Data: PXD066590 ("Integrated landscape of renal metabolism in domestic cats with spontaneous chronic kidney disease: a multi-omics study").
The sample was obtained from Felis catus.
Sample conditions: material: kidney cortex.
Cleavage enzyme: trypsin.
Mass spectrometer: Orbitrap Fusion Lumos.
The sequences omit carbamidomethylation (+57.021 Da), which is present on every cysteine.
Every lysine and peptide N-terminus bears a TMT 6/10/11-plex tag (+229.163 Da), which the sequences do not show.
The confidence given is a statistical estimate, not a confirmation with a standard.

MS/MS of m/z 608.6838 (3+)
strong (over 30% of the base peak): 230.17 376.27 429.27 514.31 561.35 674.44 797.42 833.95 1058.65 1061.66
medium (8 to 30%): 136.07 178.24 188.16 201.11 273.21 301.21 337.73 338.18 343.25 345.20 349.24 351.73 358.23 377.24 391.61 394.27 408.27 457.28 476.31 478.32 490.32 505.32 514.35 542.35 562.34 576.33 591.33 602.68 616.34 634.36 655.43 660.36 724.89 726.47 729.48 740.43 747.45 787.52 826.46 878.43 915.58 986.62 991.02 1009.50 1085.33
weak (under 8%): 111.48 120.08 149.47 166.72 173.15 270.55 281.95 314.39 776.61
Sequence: DKLPDYEEK [99%]
Monoisotopic mass: 1823.0285 Da
Cleavages seen: 7 of 8
Protein: Acireductone dioxygenase (ADI1, A0ABI7VQ95)
Position in protein: 72-80
Observed mass: 1823.030 Da
Peak identities:
y1 +K: 376.27
y2 +E: 505.32
y3 +E: 634.36
y4 +Y: 797.42
y6 +PD: 1009.50
y8(2+) +KL: 740.43
b1 +D: 345.20
b2(2+) +K: 351.73
b3(2+) +L: 408.27
b5(2+) +PD: 514.31
b7(2+) +YE: 660.36
b8(2+) +E: 724.89
y3-H2O: 616.34
precursor-H2O(3+): 602.68
Imm-Y: 136.07
cleaved tag: 230.17